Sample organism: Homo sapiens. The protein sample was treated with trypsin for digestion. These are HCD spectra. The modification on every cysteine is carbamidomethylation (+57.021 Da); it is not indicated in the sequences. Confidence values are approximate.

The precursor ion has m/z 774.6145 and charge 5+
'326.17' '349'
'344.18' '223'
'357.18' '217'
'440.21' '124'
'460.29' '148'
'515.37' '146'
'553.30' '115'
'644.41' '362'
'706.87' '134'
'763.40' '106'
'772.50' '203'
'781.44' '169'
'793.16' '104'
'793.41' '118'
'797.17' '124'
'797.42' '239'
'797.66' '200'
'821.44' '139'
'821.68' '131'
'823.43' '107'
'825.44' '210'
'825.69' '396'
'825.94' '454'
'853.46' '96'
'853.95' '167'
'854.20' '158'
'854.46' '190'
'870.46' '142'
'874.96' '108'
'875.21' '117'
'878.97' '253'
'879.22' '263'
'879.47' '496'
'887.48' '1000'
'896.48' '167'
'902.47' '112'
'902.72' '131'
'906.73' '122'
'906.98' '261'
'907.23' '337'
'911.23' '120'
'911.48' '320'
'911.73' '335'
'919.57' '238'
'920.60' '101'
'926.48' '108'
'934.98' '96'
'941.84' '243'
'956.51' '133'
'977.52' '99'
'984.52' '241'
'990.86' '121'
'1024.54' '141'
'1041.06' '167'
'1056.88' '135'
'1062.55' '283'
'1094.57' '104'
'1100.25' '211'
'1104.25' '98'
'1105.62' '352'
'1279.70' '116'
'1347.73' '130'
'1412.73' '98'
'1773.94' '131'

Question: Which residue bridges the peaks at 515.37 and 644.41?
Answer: Delta = 129.04; match: glutamate (E) (residue mass 129.04).

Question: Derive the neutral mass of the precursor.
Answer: 3868.036 Da = 5 × (m/z − 1.00728).

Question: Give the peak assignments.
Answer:
m/z 326.17: int(IET-H2O)
m/z 344.18: int(IET)
m/z 357.18: b3+
m/z 440.21: b4-H2O+
m/z 460.29: y7++
m/z 515.37: y4+
m/z 644.41: y5+
m/z 772.50: y6+
m/z 781.44: y13++
m/z 853.46: y22+++
m/z 878.97: y15-NH3++
m/z 879.47: y15-NH3++ iso1
m/z 887.48: y15++
m/z 919.57: y7+
m/z 941.84: y24+++
m/z 984.52: y17++
m/z 990.86: y25+++
m/z 1024.54: y26+++
m/z 1041.06: y18++
m/z 1062.55: y27+++
m/z 1100.25: y28+++
m/z 1105.62: y9+
m/z 1279.70: y22++
m/z 1347.73: y11+
m/z 1773.94: y15+

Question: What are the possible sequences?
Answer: NIETIINTFHQYSVKLGHPDTLNQGEFKELVRK (confidence 0.99)

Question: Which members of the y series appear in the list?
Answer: y4, y5, y6, y7, y9, y11, y13, y15, y17, y18, y22, y24, y25, y26, y27 and y28.

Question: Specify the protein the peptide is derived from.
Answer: Protein S100-A9 (S100A9, P06702), residues 11 to 43.

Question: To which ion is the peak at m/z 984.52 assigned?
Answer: m/z 984.52 corresponds to y17++, i.e. the last 17 residues (GHPDTLNQGEFKELVRK), charge 2+.

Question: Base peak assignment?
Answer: The ion y15++ gives the peak at m/z 887.48; it corresponds to the last 15 residues (PDTLNQGEFKELVRK), charge 2+.